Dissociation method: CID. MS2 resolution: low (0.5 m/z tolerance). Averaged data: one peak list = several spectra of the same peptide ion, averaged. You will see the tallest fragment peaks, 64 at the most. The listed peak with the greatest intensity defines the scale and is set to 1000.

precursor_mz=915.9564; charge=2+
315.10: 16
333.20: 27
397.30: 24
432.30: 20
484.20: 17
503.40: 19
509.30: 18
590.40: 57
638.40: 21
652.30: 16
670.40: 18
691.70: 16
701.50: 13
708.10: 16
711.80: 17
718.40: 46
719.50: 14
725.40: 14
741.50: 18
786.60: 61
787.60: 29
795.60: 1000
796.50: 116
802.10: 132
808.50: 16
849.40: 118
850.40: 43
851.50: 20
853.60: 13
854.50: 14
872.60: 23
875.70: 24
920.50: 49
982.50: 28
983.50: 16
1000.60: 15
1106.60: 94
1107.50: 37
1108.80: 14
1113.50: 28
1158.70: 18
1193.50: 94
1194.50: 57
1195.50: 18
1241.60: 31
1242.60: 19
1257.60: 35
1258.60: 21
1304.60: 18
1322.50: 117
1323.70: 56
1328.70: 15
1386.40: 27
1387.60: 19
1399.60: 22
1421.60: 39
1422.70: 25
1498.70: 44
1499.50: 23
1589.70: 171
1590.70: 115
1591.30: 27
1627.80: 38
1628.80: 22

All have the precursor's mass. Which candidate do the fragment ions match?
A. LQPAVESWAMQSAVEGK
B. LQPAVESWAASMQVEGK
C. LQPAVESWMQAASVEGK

Candidate A. How many b and y ions does each candidate match? 24 for A, 19 for B and 18 for C.

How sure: 99%
Fragment annotation:
y15++: 795.60
y15+: 1589.70
y8+: 849.40
y12+: 1322.50
y15+ 13C: 1590.70
y11+: 1193.50
y10+: 1106.60
y6+: 590.40
y11+ 13C: 1194.50
y12+ 13C: 1323.70
y9+: 920.50
y7+: 718.40
b14+: 1498.70
y8+ 13C: 850.40
y13+: 1421.60
b15+: 1627.80
y10+ 13C: 1107.50
b11+: 1241.60
b9+: 982.50
b10+: 1113.50
y3+: 333.20
y13+ 13C: 1422.70
b14+ 13C: 1499.50
b15+ 13C: 1628.80
b13+: 1399.60
b6+: 638.40
y4+: 432.30
b11+ 13C: 1242.60
y12-H2O+: 1304.60
b5+: 509.30
b9+ 13C: 983.50
y7+ 13C: 719.50
b7+: 725.40